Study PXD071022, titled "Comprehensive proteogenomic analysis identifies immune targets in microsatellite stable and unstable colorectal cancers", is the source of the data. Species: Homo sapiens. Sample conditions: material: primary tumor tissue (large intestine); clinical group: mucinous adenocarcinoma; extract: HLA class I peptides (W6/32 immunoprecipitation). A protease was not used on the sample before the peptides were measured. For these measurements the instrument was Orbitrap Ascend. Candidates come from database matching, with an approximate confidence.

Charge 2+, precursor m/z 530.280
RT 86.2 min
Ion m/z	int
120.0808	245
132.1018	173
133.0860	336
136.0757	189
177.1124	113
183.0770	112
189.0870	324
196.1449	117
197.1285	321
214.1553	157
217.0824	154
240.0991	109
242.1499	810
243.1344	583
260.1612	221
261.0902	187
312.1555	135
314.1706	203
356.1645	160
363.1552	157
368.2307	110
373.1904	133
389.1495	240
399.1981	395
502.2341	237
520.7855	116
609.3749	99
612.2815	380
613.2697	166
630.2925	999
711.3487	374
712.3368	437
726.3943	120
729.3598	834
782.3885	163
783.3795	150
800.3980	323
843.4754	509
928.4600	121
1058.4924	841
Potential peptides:
#1 QLMEQVAQL (0.99)
Modifications: none
Elemental formula: C45H78N12O15S
Calculated mass: 1058.5430 Da
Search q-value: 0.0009
Organism: Homo sapiens
Annotation:
| m/z | ion |
|---|---|
| 132.1018 | y1 |
| 260.1612 | y2 |
| 242.1499 | b2 |
| 373.1904 | b3 |
| 502.2341 | b4 |
| 630.2925 | b5 |
| 729.3598 | b6 |
| 800.3980 | b7 |
| 928.4600 | b8 |
| 243.1344 | y2-17 |
| 314.1706 | y3-17 |
| 356.1645 | b3-17 |
| 612.2815 | b5-18 |
| 613.2697 | b5-17 |
| 711.3487 | b6-18 |
| 712.3368 | b6-17 |
| 782.3885 | b7-18 |
| 214.1553 | a2 |
| 261.0902 | int ME |
| 389.1495 | int MEQ |